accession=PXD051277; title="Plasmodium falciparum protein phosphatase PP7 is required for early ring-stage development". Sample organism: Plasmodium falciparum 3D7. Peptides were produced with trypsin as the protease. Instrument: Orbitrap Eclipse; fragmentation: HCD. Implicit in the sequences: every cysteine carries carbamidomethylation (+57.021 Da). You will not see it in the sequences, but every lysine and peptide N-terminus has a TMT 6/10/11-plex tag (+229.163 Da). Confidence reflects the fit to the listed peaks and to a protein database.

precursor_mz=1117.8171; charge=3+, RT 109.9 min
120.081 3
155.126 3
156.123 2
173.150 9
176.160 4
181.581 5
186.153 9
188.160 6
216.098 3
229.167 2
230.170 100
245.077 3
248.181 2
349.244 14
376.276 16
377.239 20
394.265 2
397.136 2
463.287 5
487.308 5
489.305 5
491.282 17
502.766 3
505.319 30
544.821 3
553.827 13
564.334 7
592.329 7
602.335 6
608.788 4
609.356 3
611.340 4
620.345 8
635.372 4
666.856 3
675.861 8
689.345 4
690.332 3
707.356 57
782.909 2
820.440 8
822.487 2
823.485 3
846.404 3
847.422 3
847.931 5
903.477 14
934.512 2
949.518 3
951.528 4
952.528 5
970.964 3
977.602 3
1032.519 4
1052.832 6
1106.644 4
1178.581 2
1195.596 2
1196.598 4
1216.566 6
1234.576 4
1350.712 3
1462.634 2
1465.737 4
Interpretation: FNTDLT(+79.97)ES(+79.97)DMDEVDEDEKDEK 0.99
Elemental formula: C125[13C]12H216N27[15N]3O60P2S | Precursor error: +0.4 ppm | Intensity explained: 76% | Organism: Plasmodium falciparum | Precursor neutral mass: 3350.429 Da | Order not fixed by the main ion series: T6-E12
Fragment matches:
120.081: imm. F
216.098: int. NT
230.170: intact tag
245.077: int. DE
349.244: a1
376.276: y1
377.239: b1
463.287: a2
487.308: y2-H2O
489.305: y4++
491.282: b2
505.319: y2
544.821: y5-H2O++
553.827: y5++
564.334: a3
592.329: b3
602.335: y3-H2O
611.340: y6++
620.345: y3
666.856: y7-H2O++
675.861: y7++
689.345: b4-H2O
690.332: b4-NH3
707.356: b4
782.909: y9++
820.440: b5
903.477: b6-H3PO4
977.602: y4
1032.519: b7-H3PO4
1106.644: y5
1350.712: y7
1465.737: y8